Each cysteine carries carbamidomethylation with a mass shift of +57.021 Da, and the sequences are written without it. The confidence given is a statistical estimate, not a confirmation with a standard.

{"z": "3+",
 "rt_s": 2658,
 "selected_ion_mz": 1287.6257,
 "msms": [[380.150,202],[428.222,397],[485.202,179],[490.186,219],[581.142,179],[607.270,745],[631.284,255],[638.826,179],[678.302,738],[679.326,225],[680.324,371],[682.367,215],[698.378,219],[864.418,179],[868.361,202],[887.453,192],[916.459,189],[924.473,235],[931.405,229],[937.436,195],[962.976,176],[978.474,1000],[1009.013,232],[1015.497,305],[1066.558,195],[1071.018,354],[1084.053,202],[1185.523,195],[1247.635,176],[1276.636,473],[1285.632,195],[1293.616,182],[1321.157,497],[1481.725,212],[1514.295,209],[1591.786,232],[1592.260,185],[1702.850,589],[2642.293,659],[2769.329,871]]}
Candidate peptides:
- AASDVYAPVSGEVIEGNGELAGAPETVNALPESGGWFAK selected as M+1 (55%)
Measured neutral mass: 3859.855 Da (M+1 peak)
Assigned peaks: 607.270 -> b6; 638.826 -> y12(2+); 678.302 -> b7; 887.453 -> y17(2+); 978.474 -> y9; 1276.636 -> y12; 1591.786 -> y32(2+); 1702.850 -> y16; 2769.329 -> b29

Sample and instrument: organism=Caulobacter vibrioides NA1000. Sample details: strain: NA1000; material: whole cells. Digestion was done with trypsin. Instrument: timsTOF Pro.